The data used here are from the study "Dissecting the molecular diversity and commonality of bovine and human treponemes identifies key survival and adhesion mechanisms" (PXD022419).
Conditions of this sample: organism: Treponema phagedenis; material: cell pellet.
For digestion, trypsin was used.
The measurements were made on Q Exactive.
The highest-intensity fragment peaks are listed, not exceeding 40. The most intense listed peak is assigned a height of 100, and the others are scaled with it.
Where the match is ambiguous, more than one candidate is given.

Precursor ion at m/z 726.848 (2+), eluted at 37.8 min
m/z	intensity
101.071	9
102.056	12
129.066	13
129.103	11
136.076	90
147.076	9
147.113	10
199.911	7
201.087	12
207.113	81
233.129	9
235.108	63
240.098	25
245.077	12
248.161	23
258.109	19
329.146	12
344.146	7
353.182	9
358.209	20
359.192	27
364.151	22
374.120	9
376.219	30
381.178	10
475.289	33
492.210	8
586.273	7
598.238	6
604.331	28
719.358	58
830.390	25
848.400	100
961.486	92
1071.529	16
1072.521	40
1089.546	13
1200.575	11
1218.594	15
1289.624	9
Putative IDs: {"YAEQLEDEVQTK": "99%"}
Chemical formula: C62H97N15O25 | Calculated mass: 1451.6780 Da | Protein match: Polyribonucleotide nucleotidyltransferase (pnp, A0A0B7H0R7) | Protein positions: 279-290 | Observed mass: 1451.681 Da | Stretches of unproven order: none
Fragment assignments:
  101.071 Q immonium
  102.056 E immonium
  129.103 y1-18
  136.076 Y immonium
  147.113 y1
  201.087 internal AE
  207.113 a2
  235.108 b2
  240.098 internal EQ-18
  245.077 internal ED
  248.161 y2
  258.109 internal EQ
  329.146 internal AEQ
  344.146 internal DEV
  358.209 y3-18
  359.192 y3-17
  364.151 b3
  374.120 internal EDE
  376.219 y3
  475.289 y4
  492.210 b4
  604.331 y5
  719.358 y6
  830.390 y7-18
  848.400 y7
  961.486 y8
  1071.529 y9-18
  1072.521 y9-17
  1089.546 y9
  1200.575 y10-18
  1218.594 y10
  1289.624 y11